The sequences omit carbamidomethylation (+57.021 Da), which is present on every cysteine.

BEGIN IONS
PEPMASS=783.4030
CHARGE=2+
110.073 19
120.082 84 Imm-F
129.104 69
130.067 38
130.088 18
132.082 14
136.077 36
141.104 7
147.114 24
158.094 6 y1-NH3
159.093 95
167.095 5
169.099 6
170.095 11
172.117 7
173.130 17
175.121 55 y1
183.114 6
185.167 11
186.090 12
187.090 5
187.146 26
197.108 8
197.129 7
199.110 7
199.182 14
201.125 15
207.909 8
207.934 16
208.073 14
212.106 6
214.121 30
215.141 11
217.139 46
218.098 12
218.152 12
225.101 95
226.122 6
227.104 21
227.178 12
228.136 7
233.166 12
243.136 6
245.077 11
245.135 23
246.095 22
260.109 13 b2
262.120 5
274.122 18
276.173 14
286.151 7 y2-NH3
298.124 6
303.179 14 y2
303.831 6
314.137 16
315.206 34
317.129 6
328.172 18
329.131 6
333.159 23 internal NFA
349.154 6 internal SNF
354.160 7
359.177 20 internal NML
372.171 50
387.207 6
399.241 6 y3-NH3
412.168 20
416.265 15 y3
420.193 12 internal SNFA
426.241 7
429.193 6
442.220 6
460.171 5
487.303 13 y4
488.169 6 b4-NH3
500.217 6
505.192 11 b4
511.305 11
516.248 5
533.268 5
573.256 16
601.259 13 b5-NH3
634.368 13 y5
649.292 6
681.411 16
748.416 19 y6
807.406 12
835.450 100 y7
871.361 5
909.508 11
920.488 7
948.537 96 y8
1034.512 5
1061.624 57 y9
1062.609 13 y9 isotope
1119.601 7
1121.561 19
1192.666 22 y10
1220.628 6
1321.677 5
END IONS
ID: CVNMLISNFALQR - 0.99
Mods: only the fixed ones | Mass error: +3.9 ppm | Neutral mass: 1564.791 Da | Residues whose order the peaks leave open: C1-V2

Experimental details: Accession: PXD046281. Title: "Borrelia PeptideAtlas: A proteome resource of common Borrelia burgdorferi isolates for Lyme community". Sample organism: Borreliella burgdorferi. The sample: strain: B31; time: stationary phase; method: Q Exactive.